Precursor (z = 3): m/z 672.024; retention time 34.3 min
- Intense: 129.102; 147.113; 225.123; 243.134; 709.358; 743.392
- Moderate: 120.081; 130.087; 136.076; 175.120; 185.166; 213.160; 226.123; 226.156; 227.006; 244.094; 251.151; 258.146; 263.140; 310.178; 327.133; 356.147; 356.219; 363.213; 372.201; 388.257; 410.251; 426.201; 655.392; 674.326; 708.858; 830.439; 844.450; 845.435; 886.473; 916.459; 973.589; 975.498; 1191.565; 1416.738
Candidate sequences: {"[+42.0106]-SLLNKPKSEMTPEELQK": "very strong, 99%"}
Elemental formula: C87H148N22O30S; Explained intensity: 56%; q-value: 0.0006
Marked peaks: y1-H2O at 129.10, y1-NH3 at 130.09, y1 at 147.11, b2-H2O at 225.12, int(KP) at 226.16, b2 at 243.13, y2-NH3 at 258.15, int(PEE) at 356.15, b3 at 356.22, y6^2 at 372.20, y3 at 388.26, y12^2 at 708.86, y6 at 743.39, y7 at 844.45, y15^2 at 886.47, y8 at 975.50, y10 at 1191.57

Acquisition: The material is from Homo sapiens. Cleavage enzyme: trypsin. Instrument: Orbitrap Exploris 480, HCD.